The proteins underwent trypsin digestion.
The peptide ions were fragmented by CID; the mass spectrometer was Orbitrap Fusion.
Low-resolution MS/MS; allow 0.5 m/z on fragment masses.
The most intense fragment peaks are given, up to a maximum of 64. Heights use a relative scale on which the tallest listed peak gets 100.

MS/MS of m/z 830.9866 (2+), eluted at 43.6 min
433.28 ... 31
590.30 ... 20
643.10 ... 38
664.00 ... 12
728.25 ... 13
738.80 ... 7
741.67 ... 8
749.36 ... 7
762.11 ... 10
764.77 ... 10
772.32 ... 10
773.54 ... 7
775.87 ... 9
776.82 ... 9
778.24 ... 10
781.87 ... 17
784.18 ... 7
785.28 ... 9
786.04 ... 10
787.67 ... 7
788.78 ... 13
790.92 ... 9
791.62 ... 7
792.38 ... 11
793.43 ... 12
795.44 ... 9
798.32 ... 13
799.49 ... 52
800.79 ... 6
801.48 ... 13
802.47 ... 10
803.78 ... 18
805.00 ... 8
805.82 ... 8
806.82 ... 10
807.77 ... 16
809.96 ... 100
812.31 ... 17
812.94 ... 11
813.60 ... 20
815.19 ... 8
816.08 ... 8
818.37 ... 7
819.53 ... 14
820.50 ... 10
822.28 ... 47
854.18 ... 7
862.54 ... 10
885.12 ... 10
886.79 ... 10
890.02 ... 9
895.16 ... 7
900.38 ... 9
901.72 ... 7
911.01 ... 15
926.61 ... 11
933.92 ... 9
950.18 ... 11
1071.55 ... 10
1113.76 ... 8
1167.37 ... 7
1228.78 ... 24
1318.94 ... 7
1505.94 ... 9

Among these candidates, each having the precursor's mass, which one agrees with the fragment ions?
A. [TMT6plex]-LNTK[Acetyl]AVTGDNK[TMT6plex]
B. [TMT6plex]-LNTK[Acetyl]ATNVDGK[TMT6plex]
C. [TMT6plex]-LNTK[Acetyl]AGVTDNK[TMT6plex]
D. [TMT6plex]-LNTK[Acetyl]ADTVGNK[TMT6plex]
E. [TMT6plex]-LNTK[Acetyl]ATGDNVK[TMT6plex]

Best fit: B

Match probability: 98%
Assignments: 799.49 b5, 822.28 precursor-H2O²⁺, 643.10 b10²⁺, 433.28 y2, 1228.78 b9, 728.25 b4, 862.54 y6, 900.38 b6, 1113.76 b8, 1318.94 y10